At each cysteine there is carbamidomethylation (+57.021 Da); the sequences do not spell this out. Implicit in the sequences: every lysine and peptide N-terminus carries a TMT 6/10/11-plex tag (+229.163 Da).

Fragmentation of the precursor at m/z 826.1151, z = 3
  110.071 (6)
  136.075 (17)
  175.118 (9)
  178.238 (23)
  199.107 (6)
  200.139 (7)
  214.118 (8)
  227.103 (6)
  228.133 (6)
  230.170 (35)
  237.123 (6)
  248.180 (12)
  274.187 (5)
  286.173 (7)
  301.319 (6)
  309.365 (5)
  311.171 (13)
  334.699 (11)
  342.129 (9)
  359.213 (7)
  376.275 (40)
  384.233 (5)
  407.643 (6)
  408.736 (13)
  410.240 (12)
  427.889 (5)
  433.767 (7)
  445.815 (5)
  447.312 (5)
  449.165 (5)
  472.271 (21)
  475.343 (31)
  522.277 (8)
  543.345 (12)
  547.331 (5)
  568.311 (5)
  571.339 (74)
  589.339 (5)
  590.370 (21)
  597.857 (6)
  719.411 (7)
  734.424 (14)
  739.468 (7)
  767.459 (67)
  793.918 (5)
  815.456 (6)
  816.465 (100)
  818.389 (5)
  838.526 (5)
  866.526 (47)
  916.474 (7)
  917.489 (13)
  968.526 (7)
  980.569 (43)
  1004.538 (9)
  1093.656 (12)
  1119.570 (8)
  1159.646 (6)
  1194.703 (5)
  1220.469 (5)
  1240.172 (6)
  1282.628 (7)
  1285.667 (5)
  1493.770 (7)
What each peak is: 816.47 y5 | 571.34 b3 | 767.46 b5 | 866.53 b6 | 980.57 b7 | 376.28 y1 | 230.17 cleaved tag | 475.34 y2 | 590.37 y3 | 472.27 b2 | 136.08 Imm-Y | 408.74 y5^2 | 311.17 int(NVP) | 543.35 a3 | 410.24 int(NVPV) | 1093.66 b8 | 342.13 int(PED) | 1004.54 y7 | 214.12 int(NV) | 1119.57 y8 | 719.41 y4 | 200.14 int(NI-CO) | 1282.63 y9 | 739.47 a5 | 228.13 int(NI) | 227.10 int(PE) | 199.11 int(TP) | 1194.70 b9
Putative peptide: QNVPVVNITYDSTPEDVK, probability 0.99
Explained intensity: 72%
Measured neutral mass: 2475.323 Da
Order taken from the database: Q1-N2, P4-V5, S12-T13

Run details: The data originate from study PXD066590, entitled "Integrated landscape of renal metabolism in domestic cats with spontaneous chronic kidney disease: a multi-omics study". The specimen is from Felis catus. Recorded for this sample: material: kidney cortex. Digestion protease: trypsin. Data acquired on Orbitrap Fusion Lumos.